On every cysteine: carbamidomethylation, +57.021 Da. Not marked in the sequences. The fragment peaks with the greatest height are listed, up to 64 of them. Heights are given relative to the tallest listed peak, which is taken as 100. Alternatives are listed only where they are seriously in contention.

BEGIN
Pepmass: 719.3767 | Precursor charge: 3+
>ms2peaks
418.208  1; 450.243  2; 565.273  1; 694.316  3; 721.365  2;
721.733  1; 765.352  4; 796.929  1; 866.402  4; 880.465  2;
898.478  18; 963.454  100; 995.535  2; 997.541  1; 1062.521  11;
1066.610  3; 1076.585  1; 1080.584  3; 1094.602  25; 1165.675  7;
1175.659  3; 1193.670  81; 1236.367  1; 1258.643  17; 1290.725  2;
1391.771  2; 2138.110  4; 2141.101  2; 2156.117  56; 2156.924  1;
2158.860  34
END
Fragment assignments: y6+ (765.352) | y7+ +T (866.402) | y8+ +P (963.454) | b10+ (1193.670) | b11+ +P (1290.725) | b12+ +T (1391.771) | b10-H2O+ (1175.659) | parent+ (2156.117)
Leading candidate: VYTGRK[Lactyl]VGLFPTDFLEEI
Estimated confidence: 0.35
Measured neutral mass: 2155.108 Da

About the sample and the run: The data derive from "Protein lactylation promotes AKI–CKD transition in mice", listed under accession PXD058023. Species of origin: Mus musculus. Experimental condition: material: kidney. The protease here was trypsin. Acquisition was done on timsTOF Pro. Multiply charged fragments may be listed at their singly charged m/z, since the data were charge-deconvoluted.